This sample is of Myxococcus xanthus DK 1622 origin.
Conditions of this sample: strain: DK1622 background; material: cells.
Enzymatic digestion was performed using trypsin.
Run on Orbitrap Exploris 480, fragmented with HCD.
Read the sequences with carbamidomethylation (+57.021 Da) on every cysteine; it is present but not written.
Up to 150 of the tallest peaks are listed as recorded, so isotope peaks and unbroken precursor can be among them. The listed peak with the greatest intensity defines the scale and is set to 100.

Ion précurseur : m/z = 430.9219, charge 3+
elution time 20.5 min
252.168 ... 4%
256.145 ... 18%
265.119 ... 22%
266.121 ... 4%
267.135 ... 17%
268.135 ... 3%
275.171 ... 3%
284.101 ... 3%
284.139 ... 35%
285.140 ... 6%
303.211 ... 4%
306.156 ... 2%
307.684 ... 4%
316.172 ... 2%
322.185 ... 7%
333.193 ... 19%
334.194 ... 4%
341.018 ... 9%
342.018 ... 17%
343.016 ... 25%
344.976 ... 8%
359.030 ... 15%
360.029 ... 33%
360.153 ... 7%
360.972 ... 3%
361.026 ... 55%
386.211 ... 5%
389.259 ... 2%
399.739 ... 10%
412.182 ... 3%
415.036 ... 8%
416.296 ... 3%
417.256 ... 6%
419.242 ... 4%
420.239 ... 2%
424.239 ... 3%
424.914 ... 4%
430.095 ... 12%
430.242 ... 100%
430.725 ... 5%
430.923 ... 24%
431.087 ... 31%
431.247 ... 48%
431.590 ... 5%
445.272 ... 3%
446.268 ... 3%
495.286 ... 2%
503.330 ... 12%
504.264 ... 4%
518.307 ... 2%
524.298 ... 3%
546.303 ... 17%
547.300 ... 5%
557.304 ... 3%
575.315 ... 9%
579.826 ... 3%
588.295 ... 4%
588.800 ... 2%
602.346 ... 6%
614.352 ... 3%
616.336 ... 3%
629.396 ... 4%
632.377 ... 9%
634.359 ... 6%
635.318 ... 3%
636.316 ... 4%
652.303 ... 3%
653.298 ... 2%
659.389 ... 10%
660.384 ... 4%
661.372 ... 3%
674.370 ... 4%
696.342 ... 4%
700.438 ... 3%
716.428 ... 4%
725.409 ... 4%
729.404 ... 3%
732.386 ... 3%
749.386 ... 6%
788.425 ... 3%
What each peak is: precursor 3+ (430.92), b4 (546.30), y4 (503.33), b5 (659.39), y5 (632.38), b3 (417.26), b6-NH3 2+ (386.21), y2 (303.21), y4 2+ (252.17), y5-H2O 2+ (307.68), precursor-H2O 3+ (424.91), b6 (788.43), y3 (416.30), y5-H2O (614.35), a3 (389.26), a4 (518.31)
Candidate: RLFELESLKR
ID confidence: 99%
Alternative assignments: n/a
Molecular formula: C58H99N17O16
Theoretical neutral mass: 1289.7456 Da
Backbone bonds with an ion: 6 of 9
From protein: histidine kinase (MXAN_3606, Q1D6C9)
Measured neutral mass: 1289.744 Da